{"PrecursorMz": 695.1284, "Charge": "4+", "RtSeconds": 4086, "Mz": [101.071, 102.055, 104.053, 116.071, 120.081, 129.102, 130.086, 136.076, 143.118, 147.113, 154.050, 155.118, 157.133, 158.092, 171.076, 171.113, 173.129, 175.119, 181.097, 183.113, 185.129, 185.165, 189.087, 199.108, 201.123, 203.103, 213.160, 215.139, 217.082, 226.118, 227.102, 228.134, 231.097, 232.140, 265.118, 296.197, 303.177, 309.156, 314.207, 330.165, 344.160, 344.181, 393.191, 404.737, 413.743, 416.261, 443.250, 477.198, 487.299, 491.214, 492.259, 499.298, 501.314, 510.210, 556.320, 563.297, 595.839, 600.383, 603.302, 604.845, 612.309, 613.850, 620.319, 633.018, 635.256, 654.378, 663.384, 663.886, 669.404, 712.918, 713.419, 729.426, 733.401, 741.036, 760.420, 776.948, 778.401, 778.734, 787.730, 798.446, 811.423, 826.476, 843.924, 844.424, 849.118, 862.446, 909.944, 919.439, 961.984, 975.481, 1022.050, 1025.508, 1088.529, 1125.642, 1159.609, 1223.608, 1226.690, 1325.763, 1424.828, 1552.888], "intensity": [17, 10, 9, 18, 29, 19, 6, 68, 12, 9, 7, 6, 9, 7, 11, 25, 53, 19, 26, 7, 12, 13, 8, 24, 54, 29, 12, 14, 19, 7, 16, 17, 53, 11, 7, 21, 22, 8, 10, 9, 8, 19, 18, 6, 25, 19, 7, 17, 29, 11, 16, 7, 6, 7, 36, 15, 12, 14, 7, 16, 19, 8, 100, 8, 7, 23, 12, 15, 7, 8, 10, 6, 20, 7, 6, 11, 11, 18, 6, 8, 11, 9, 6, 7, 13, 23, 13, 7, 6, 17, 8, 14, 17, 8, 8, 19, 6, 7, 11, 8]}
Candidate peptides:
  LSLMVRPQLSTVVQP[+15.9949]TYDIGAVAM[+15.9949]R (90%)
Mods: oxidation on P15 and oxidation on M24; Theoretical neutral mass: 2776.4616 Da; From protein: Catabolite control protein A (ccpA, P25144); Protein positions: 280-304; Organism: Bacillus subtilis; Observed mass: 2776.484 Da; Residues the ladder does not order: L1-S2, M4-S10, P15-D18, A23-M24
Matched peaks:
175.119,y1+ +R
393.191,y3+ +AM[+15.9949]
492.259,y4+ +V
563.297,y5+ +A
620.319,y6+ +G
733.401,y7+ +I
201.123,b2+ +LS
314.207,b3+ +L
1125.642,b10+
1226.690,b11+ +T
613.850,b11++
1325.763,b12+ +V
663.384,b12++
1424.828,b13+ +V
712.918,b13++
1552.888,b14+ +Q
776.948,b14++
158.092,y1-NH3+
499.298,y5-CH4SO+
556.320,y6-CH4SO+
669.404,y7-CH4SO+
183.113,b2-H2O+
296.197,b3-H2O+
604.845,b11-H2O++
654.378,b12-H2O++
173.129,a2+
228.134,int. GAV
101.071,immonium Q
104.053,immonium M
136.076,immonium Y
663.886,b12++ isotope
713.419,b13++ isotope

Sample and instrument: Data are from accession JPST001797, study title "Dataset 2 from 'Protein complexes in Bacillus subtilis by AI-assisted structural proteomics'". Taxon: Bacillus subtilis subsp. subtilis str. 168. Whole-cell crosslinking mass spectrometry maps protein-protein interactions in Bacillus subtilis. Cells were crosslinked in suspension with the cleavable crosslinker DSSO, lysed, and this dataset covers the cell debris (insoluble) proteome, digested, enriched and fractionated by strong cation exchange and peptide size exclusion chromatography. Interactions were used to validate AlphaFold-Multimer structural models. Sample conditions: strain: 168; material: cell debris (insoluble fraction); treatment: in-cell crosslinking with DSSO; fraction: SCX 2, SEC 6. Digestion of the proteins employed trypsin. Analysis was carried out on Q Exactive HF.